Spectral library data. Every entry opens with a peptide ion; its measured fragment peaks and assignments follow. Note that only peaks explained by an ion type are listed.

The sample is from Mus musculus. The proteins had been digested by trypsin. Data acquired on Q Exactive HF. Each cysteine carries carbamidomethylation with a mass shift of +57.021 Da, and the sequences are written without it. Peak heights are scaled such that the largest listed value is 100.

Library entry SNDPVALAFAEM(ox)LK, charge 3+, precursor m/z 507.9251
<pre>
[120.081, 100.0] imm. F;
[129.102, 15.8] y(1)-H2O;
[147.113, 30.5] y(1);
[202.082, 9.5] b(2);
[407.234, 11.4] y(3);
[536.271, 9.5] y(4);
[584.269, 15.3] b(6);
[607.312, 38.9] y(5);
[690.379, 14.6] y(6)-CH4SO;
[754.374, 15.6] y(6);
[825.424, 11.0] y(7)
</pre>
Probability: 0.98

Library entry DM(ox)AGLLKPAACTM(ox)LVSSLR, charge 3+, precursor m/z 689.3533
<pre>
[171.112, 7.7] internal GL;
[175.119, 20.0] y(1);
[199.071, 22.3] b(2)-CH4SO;
[240.134, 18.2] internal PAA;
[242.149, 36.6] internal AGL;
[242.186, 21.8] internal LK;
[263.069, 100.0] b(2);
[270.108, 5.9] b(3)-CH4SO;
[327.130, 5.5] b(4)-CH4SO;
[334.106, 23.8] b(3);
[355.232, 7.8] internal AGLL;
[375.236, 6.3] y(3);
[391.128, 25.3] b(4);
[462.266, 68.8] y(4);
[476.215, 16.7] a(5);
[504.212, 21.2] b(5);
[561.335, 74.0] y(5);
[617.296, 16.8] b(6);
[661.331, 40.8] y(12)^2;
[668.021, 6.9] parent-CH4SO^3;
[668.352, 9.9] parent-CH4SO^3 iso1;
[674.417, 54.7] y(6);
[693.381, 7.6] y(13)-CH4SO^2;
[725.379, 26.0] y(13)^2;
[749.925, 6.9] y(14)-CH4SO^2;
[757.452, 15.0] y(7)-CH4SO;
[781.921, 8.4] y(14)^2;
[821.450, 24.2] y(7);
[866.969, 22.9] y(16)^2;
[870.496, 14.7] y(17)-CH4SO^2;
[870.992, 24.6] y(17)-CH4SO^2 iso1;
[902.491, 20.0] y(17)^2;
[922.502, 20.0] y(8);
[1153.559, 7.0] y(10);
[1257.659, 41.2] y(12)-CH4SO;
[1321.656, 63.2] y(12)
</pre>
Probability: 0.99

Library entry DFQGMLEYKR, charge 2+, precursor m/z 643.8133
<pre>
[101.071, 39.0] imm. Q;
[102.055, 3.2] imm. E;
[104.053, 3.9] imm. M;
[120.081, 21.1] imm. F;
[136.075, 11.8] imm. Y;
[175.119, 32.4] y(1);
[186.087, 3.9] internal QG;
[235.107, 100.0] a(2);
[245.092, 2.5] b(2)-H2O;
[263.103, 22.2] b(2);
[276.134, 3.8] internal FQ;
[303.214, 4.0] y(2);
[317.128, 2.9] internal QGM;
[354.706, 2.8] y(5)^2;
[391.160, 3.5] b(3);
[448.182, 15.0] b(4);
[466.276, 18.2] y(3);
[503.759, 19.0] y(8)-H2O^2;
[504.253, 46.5] y(8)-NH3^2;
[512.765, 10.1] y(8)^2;
[586.299, 9.2] y(9)^2;
[595.320, 23.6] y(4);
[708.402, 34.9] y(5);
[839.445, 17.2] y(6);
[879.438, 3.0] y(7)-NH3;
[896.465, 98.8] y(7);
[1007.495, 15.4] y(8)-NH3;
[1024.523, 26.5] y(8)
</pre>
Probability: 0.99